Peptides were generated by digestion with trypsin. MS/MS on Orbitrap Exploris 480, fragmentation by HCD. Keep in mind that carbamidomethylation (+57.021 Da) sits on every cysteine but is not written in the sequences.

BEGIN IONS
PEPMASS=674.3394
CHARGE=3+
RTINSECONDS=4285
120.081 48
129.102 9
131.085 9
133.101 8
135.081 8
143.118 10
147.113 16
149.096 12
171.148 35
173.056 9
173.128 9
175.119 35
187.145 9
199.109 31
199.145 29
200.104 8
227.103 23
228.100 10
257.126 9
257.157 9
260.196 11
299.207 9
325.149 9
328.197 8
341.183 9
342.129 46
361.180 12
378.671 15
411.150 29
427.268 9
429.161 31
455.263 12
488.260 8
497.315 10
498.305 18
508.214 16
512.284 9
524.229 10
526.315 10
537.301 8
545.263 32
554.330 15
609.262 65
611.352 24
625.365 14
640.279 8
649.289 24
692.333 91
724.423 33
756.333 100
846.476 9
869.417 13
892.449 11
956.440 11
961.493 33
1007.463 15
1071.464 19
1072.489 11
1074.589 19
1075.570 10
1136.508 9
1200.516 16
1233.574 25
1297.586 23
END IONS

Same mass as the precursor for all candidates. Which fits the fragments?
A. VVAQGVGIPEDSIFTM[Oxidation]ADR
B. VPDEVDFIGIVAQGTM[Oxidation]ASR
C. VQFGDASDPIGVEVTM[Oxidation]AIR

Answer A: VVAQGVGIPEDSIFTM[Oxidation]ADR.

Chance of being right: 99%
Explained peaks: 175.119 y1+ | 361.180 y3+ | 508.214 y4+ | 609.262 y5+ | 756.333 y6+ | 378.671 y6++ | 869.417 y7+ | 956.440 y8+ | 1071.464 y9+ | 1200.516 y10+ | 1297.586 y11+ | 649.289 y11++ | 199.145 b2+ | 455.263 b5+ | 554.330 b6+ | 611.352 b7+ | 724.423 b8+ | 545.263 y5-CH4SO+ | 692.333 y6-CH4SO+ | 892.449 y8-CH4SO+ | 1233.574 y11-CH4SO+ | 640.279 y11-H2O++ | 537.301 b6-NH3+ | 171.148 a2+ | 427.268 a5+ | 199.109 internal PE-CO | 200.104 internal AQ | 227.103 internal PE | 257.126 internal AQG | 342.129 internal PED | 429.161 internal PEDS | 120.081 imm F